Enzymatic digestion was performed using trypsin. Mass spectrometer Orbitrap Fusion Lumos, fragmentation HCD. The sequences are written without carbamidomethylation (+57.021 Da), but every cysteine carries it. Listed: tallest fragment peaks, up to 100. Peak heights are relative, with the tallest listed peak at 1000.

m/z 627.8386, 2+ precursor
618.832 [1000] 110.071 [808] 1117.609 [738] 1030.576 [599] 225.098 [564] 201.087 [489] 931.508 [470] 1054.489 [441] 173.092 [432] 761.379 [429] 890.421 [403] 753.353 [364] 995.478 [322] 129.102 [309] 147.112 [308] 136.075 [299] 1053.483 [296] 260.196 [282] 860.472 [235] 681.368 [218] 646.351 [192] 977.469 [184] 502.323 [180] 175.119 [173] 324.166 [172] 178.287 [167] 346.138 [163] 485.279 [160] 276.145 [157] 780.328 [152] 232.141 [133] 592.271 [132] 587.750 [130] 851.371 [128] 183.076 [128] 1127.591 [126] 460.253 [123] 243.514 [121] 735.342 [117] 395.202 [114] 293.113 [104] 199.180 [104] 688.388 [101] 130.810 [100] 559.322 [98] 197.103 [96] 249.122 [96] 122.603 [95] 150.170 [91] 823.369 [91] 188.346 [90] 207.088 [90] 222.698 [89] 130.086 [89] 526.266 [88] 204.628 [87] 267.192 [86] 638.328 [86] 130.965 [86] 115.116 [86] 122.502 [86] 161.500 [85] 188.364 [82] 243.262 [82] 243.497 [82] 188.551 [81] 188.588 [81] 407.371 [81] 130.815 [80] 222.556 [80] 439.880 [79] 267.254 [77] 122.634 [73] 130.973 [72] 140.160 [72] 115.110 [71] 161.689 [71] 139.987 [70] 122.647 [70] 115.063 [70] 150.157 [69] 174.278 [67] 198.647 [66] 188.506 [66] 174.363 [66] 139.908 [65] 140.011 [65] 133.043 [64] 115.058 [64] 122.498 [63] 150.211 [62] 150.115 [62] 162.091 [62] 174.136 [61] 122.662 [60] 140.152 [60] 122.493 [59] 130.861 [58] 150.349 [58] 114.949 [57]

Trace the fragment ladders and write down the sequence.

Precursor m/z 627.8386 at 2+ works out to 1253.663 Da neutral mass.

Start at 19.018 (water plus a proton) and follow the y series from the C-terminus:
y1 147.112: +128.094 = K
y2 260.196: +113.084 = L/I
y4 502.323: +242.127 = perhaps E + L/I, or K + N (order unknown)
y ion 688.388: +186.065 = perhaps W, or A + D, or E + G (order unknown)
y ion 860.472: +172.084 = perhaps A + T (order unknown)
y ion 931.508: +71.036 = A
y ion 1030.576: +99.068 = V
y ion 1117.609: +87.033 = S
Subtracting the last y ion from MH+: 137.06 = H

b series | from N-terminus | start H+ (1.007):
b2 225.098: +224.091 = perhaps H + S (order unknown)
b3 324.166: +99.068 = V
b4 395.202: +71.036 = A
b ion 638.328: +243.126 = perhaps D + K, or R + S (order unknown)
b ion 753.353: +115.025 = D
b ion 995.478: +242.125 = perhaps E + L/I, or K + N (order unknown)
How far from the last b ion to MH+ minus water? 241.18 = perhaps K + L/I (order unknown)

The complement of y 688.388 lies 71.04 from b 638.328: A

Putting the steps together: HSVA(172.084 Da)AD(242.125 Da)LK. This is not a full sequence. I and L are not distinguished.

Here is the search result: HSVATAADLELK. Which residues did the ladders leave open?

- TA: calculated 172.085, observed 172.084
- LE: calculated 242.127, observed 242.125
Calculated mass 1253.662 Da; observed 1253.663 Da.

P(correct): 0.99
Assigned peaks:
147.112  y(1)
260.196  y(2)
502.323  y(4)
688.388  y(6)
860.472  y(8)
931.508  y(9)
1030.576  y(10)
1117.609  y(11)
225.098  b(2)
324.166  b(3)
395.202  b(4)
638.328  b(7)
753.353  b(8)
995.478  b(10)
129.102  y(1)-H2O
130.086  y(1)-NH3
207.088  b(2)-H2O
735.342  b(8)-H2O
977.469  b(10)-H2O
197.103  a(2)
618.832  prec-H2O 2+
173.092  int. AT
110.071  imm(H)